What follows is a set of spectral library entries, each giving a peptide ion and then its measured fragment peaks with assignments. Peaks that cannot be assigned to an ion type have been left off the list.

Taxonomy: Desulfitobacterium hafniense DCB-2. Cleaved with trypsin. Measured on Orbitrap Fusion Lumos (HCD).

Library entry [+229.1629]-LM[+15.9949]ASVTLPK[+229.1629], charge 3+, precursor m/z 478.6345
230.171 | 51 <tag ion> / 237.169 | 17 <y2^2> / 315.261 | 4 <a1> / 343.256 | 13 <b1> / 376.278 | 38 <y1>
426.294 | 4 <b2-64> / 473.332 | 100 <y2> / 490.293 | 15 <b2> / 497.332 | 5 <b3-64> / 533.336 | 6 <a3>
561.331 | 14 <b3> / 584.364 | 10 <b4-64> / 586.417 | 3 <y3> / 630.352 | 6 <b4-18> / 648.363 | 23 <b4>
683.434 | 6 <b5-64> / 687.465 | 4 <y4> / 719.437 | 5 <a5> / 747.432 | 13 <b5> / 784.481 | 7 <b6-64>
830.469 | 14 <b6-18> / 848.480 | 10 <b6>
Assignment confidence: high, 99%

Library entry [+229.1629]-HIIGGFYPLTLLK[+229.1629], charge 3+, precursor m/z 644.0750
120.082 | 43 <Imm-F> / 136.077 | 77 <Imm-Y> / 183.150 | 52 <internal PL-28> / 187.145 | 9 <internal LT-28> / 211.145 | 22 <internal PL>
215.140 | 9 <internal LT> / 230.172 | 57 <tag ion> / 261.125 | 6 <internal YP> / 294.183 | 35 <internal PLT-18> / 312.194 | 17 <internal PLT>
339.236 | 8 <a1> / 354.226 | 29 <b5^2> / 367.232 | 61 <b1> / 376.279 | 92 <y1> / 427.761 | 10 <b6^2>
452.321 | 8 <a2> / 480.317 | 51 <b2> / 489.364 | 97 <y2> / 593.402 | 28 <b3> / 602.449 | 50 <y3>
650.423 | 15 <b4> / 703.496 | 80 <y4> / 707.446 | 73 <b5> / 816.580 | 29 <y5> / 826.520 | 52 <a6>
854.515 | 100 <b6> / 913.635 | 26 <y6> / 989.584 | 27 <a7> / 1017.579 | 67 <b7>
Assignment confidence: high, 99%

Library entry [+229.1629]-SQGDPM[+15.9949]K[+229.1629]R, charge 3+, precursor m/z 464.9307
175.120 | 9 <y1> / 230.172 | 16 <tag ion> / 266.694 | 4 <y2^2> / 289.209 | 2 <a1> / 317.204 | 5 <b1>
356.740 | 100 <y4-64^2> / 380.226 | 1 <y4-17^2> / 388.739 | 17 <y4^2> / 417.269 | 2 <a2> / 443.598 | 3 <prec-64^3>
443.932 | 4 <prec-64^3 iso1> / 445.264 | 4 <b2> / 474.291 | 1 <a3> / 485.259 | 1 <b3-17> / 502.286 | 5 <b3>
515.354 | 3 <y2-17> / 589.318 | 3 <a4> / 599.302 | 2 <b4-18> / 617.313 | 72 <b4> / 712.471 | 1 <y4-64>
Assignment confidence: high, 99%

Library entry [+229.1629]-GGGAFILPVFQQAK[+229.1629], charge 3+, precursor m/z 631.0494
101.072 | 2 <Imm-Q> / 120.082 | 21 <Imm-F> / 169.135 | 29 <internal PV-28> / 197.130 | 20 <internal PV> / 211.145 | 3 <internal LP>
230.172 | 15 <tag ion> / 257.126 | 1 <internal QQ> / 276.136 | 9 <internal FQ> / 310.215 | 1 <internal LPV> / 344.199 | 5 <internal PVF>
376.279 | 30 <y1> / 401.238 | 4 <b3> / 404.196 | 2 <internal FQQ> / 417.243 | 2 <y5-17^2> / 444.281 | 7 <a4>
447.316 | 42 <y2> / 472.275 | 28 <b4> / 523.817 | 1 <y7^2> / 557.364 | 3 <y3-18> / 558.349 | 10 <y3-17>
575.375 | 33 <y3> / 591.349 | 21 <a5> / 600.318 | 1 <internal PVFQQ> / 619.344 | 100 <b5> / 685.422 | 3 <y4-18>
686.408 | 13 <y4-17> / 703.434 | 18 <y4> / 704.434 | 23 <a6> / 732.429 | 86 <b6> / 817.518 | 6 <a7>
833.477 | 3 <y5-17> / 845.513 | 52 <b7> / 850.503 | 23 <y5> / 942.566 | 2 <b8> / 949.573 | 4 <y6>
950.575 | 4 <y6 iso1> / 1013.640 | 1 <a9> / 1014.641 | 1 <a9 iso1> / 1029.601 | 2 <y7-17> / 1041.634 | 5 <b9>
1046.625 | 18 <y7>
Assignment confidence: high, 99%